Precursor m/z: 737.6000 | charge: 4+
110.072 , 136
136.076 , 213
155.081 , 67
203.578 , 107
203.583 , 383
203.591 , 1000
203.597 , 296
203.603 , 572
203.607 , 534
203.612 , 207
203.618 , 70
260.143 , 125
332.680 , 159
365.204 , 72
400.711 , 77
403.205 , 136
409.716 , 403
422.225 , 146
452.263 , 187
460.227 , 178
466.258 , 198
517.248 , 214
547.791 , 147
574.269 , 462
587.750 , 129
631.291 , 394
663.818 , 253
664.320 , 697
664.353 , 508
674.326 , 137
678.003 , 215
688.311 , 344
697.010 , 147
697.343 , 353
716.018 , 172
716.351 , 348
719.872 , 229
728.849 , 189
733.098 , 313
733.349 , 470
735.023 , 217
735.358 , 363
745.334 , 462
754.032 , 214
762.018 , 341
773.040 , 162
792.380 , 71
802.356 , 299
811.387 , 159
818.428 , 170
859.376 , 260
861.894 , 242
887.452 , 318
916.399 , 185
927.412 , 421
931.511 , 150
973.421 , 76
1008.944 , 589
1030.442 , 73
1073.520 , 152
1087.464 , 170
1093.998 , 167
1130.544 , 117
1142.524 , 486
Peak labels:
- 1008.944: y25++
- 664.353: b6
- 1142.524: y28++
- 733.349: precursor-NH3++++
- 574.269: y8
- 745.334: y11
- 927.412: y24++
- 409.716: b8++
- 631.291: y9
- 735.358: b23+++ isotope
- 697.343: b21+++ isotope
- 716.351: b22+++ isotope
- 688.311: y10
- 762.018: y28+++
- 887.452: b16++
- 733.098: precursor-H2O++++
- 802.356: y12
- 859.376: y13
- 861.894: y23++
- 719.872: b13++
- 735.023: b23+++
- 678.003: b20+++
- 754.032: b24+++
- 517.248: y7
- 136.076: imm. Y
- 916.399: y14
- 460.227: y6
- 716.018: b22+++
- 1087.464: y17
- 818.428: b8
- 1093.998: y27++
- 773.040: b25+++
- 332.680: b6++
- 1073.520: b22++
- 931.511: b9
- 697.010: b21+++
- 547.791: b10++
- 403.205: y5
- 110.072: imm. H
- 587.750: y18++
- 1130.544: b24++
- 400.711: b8-H2O++
- 973.421: y15
- 1030.442: y16
- 365.204: b3
- 155.081: internal-PG
Suggested sequence: RAHTPTPGIYMGRPTHSGGGGGGGGGGGGGGGGR
Confidence: very strong
Elemental formula: C119H187N47O40S | Theoretical neutral mass: 2946.3764 Da | Precursor mass error: -1.9 ppm | Matched intensity: 68% | Cleavages seen: 22 of 33 | Protein: Transformer-2 protein homolog alpha (TRA2A, Q13595) | Neutral mass: 2946.371 Da

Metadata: Species sampled: Homo sapiens. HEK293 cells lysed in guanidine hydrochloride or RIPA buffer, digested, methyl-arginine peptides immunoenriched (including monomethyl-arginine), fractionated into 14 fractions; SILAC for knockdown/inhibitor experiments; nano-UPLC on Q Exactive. Conditions of this sample: strain: HEK293; material: cells; method: SILAC labelling; fraction: 03. Enzymatic digestion was performed using trypsin. Fragmented by HCD.